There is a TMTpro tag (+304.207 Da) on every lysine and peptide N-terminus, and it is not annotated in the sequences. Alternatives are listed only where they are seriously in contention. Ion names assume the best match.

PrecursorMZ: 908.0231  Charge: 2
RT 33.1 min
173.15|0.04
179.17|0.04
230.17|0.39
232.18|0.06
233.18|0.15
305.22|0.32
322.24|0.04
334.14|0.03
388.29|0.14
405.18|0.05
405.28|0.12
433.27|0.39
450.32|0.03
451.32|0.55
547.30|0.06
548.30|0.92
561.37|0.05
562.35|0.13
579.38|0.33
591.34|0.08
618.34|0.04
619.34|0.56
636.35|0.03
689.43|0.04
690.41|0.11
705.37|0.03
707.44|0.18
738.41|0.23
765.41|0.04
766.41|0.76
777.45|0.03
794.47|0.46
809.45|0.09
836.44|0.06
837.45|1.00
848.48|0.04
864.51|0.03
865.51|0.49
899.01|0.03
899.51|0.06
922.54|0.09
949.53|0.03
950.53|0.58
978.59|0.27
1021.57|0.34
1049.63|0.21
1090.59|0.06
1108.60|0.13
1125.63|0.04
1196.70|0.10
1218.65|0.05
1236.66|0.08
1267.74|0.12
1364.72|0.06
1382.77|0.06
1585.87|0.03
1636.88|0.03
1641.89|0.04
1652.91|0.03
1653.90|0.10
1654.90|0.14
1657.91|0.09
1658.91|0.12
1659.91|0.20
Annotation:
- 451.32: y1
- 579.38: y2
- 707.44: y3
- 794.47: y4
- 865.51: y5
- 978.59: y6
- 1049.63: y7
- 1196.70: y8
- 1267.74: y9
- 1382.77: y10
- 433.27: b1
- 548.30: b2
- 619.34: b3
- 766.41: b4
- 837.45: b5
- 950.53: b6
- 1021.57: b7
- 1108.60: b8
- 1236.66: b9
- 1364.72: b10
- 561.37: y2-H2O
- 562.35: y2-NH3
- 689.43: y3-H2O
- 690.41: y3-NH3
- 777.45: y4-NH3
- 848.48: y5-NH3
- 1090.59: b8-H2O
- 1218.65: b9-H2O
- 405.28: a1
- 591.34: a3
- 738.41: a4
- 809.45: a5
- 922.54: a6
- 899.01: p-H2O²⁺
- 899.51: p-NH3²⁺
- 334.14: internal-DAF
- 405.18: internal-DAFA
- 305.22: intact tag
Call: QDAFALASQQK
Confidence: very high
Chemical formula: C68[13C]14H133N17[15N]4O24
Theoretical neutral mass: 1814.0183 Da
Mass error: +7.3 ppm
Share of listed intensity explained: 82%
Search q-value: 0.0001
Protein: 3-ketoacyl-CoA thiolase B, peroxisomal (Acaa1b, Q8VCH0)
Protein positions: 199-209
Species: Mus musculus
Order taken from the database: none

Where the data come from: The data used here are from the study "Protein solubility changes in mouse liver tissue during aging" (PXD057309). This sample is of Mus musculus origin. The study examines how protein solubility changes in mouse liver with age, profiling soluble and insoluble (insolubilome) protein fractions. Liver tissue fractions from mice of different ages were TMT 18-plex labelled, pooled and fractionated, so each run holds all conditions. Sample conditions: run type: fraction series; material: liver; fraction: 48. The sample was digested using trypsin. The peptide ions were fragmented by HCD; the mass spectrometer was Orbitrap Exploris 480.